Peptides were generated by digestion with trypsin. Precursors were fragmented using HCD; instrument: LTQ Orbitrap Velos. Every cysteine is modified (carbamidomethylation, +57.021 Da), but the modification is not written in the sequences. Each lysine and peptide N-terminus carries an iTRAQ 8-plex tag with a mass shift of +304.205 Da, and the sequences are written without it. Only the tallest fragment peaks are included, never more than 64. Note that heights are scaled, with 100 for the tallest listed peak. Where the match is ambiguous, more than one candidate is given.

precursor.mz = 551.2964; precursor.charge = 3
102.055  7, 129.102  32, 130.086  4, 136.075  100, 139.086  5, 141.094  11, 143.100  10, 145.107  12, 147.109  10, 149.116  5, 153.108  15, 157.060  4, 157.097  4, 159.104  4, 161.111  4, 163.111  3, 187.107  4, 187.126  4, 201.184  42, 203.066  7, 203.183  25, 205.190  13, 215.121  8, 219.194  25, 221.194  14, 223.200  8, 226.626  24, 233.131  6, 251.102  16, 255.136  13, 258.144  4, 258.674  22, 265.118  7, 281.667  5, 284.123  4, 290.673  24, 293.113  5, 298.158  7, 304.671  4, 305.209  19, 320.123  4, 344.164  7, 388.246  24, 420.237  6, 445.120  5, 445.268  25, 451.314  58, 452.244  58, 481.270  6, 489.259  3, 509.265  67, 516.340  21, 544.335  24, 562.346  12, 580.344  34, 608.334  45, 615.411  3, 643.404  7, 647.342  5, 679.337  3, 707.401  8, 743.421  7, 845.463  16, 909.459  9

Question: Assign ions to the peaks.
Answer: 451.314 y1, 743.421 y3, 452.244 b1, 509.265 b2, 608.334 b3, 707.401 b4, 909.459 b6, 562.346 y2-H2O, 445.268 b2-CH4SO, 544.335 b3-CH4SO, 643.404 b4-CH4SO, 845.463 b6-CH4SO, 481.270 a2, 129.102 internal GV-CO, 157.097 internal GV, 187.107 internal VS, 203.066 internal SD, 265.118 internal YE-CO, 293.113 internal YE, 102.055 Imm-E, 136.075 Imm-Y, 305.209 intact tag

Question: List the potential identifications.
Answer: M[Oxidation]GVVSDYEK (prob. 99%)

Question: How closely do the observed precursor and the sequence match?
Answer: From the calculated m/z, 551.2989, an error of -4.5 ppm follows.

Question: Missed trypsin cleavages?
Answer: It has none.

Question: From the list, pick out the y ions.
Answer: y1 and y3.

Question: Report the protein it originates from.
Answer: Ubiquitin-like modifier-activating enzyme 5 (Uba5, Q5M7A4, Rattus norvegicus), residues 60 to 68.